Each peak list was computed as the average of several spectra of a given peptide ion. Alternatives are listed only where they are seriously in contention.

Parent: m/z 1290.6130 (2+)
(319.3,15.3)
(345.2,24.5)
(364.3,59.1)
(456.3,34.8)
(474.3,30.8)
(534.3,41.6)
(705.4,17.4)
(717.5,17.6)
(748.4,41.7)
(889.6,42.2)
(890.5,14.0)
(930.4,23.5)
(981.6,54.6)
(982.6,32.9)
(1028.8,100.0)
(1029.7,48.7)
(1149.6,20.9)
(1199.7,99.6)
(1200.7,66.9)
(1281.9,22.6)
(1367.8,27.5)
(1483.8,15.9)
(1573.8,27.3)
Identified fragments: 474.3 (y3) | 889.6 (y7) | 1367.8 (y11) | 456.3 (y3-H2O) | 705.4 (a7) | 1281.9 (prec-H2O^2+) | 890.5 (y7 iso1)
Suggested sequence: ALVYNGDHDLDMTFVGTQEWIR - 60%

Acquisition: Taxon: Zea mays. The data were collected using HCD fragmentation. Fragment tolerance: 0.5 m/z.